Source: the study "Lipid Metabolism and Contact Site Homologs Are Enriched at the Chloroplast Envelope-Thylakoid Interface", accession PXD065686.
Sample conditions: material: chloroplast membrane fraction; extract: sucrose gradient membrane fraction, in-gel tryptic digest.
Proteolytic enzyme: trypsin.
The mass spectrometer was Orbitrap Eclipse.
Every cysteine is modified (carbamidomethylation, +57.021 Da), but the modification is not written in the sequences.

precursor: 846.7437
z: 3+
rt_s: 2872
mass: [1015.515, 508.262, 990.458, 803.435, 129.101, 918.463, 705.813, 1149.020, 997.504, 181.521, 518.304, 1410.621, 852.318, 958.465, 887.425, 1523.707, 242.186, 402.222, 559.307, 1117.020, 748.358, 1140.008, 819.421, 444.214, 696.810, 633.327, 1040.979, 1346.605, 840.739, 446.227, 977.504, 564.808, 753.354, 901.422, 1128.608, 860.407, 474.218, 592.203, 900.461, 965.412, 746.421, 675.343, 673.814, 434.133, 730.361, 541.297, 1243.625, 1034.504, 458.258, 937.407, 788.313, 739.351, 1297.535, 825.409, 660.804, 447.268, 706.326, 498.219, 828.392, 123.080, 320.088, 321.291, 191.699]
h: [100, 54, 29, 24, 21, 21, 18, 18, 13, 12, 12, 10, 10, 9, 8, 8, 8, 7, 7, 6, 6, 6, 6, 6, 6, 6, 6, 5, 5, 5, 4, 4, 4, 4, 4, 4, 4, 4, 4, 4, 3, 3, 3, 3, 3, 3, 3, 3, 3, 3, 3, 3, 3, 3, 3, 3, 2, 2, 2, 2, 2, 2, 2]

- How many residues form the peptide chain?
  Length: 25 residues.

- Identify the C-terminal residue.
  Lysine (K).

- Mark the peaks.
  y10 1015.52
y10²⁺ 508.26
y20²⁺ 990.46
y8 803.44
y1-H2O 129.10
y9 918.46
b14²⁺ 705.81
y23²⁺ 1149.02
y10-H2O 997.50
y5 518.30
b14 1410.62
y20-CH4SO²⁺ 958.47
b15 1523.71
b2 242.19
y8²⁺ 402.22
b5 559.31
y23-CH4SO²⁺ 1117.02
y23-H2O²⁺ 1140.01
b7 819.42
b14-H2O²⁺ 696.81
y6 633.33
y21²⁺ 1040.98
parent-H2O³⁺ 840.74
internal KTDT 446.23
b9 977.50
y11²⁺ 564.81
b15-H2O²⁺ 753.35
y11 1128.61
y18²⁺ 860.41
y9-H2O 900.46
y7 746.42
b5-H2O 541.30
y12 1243.63
b10 1034.50
b4 458.26
parent-CH4SO³⁺ 825.41
y4 447.27
internal PN(deam)GLD 498.22
internal GM(ox)D 320.09

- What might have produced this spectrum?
  1. IKTDTPYGTGGGM(ox)DLPN(deam)GLDASGRK [firm, 99%]

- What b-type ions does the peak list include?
  b2, b4, b5, b7, b9, b10, b14 and b15.

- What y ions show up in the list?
  y4, y5, y6, y7, y8, y9, y10, y11, y12, y18, y20, y21 and y23.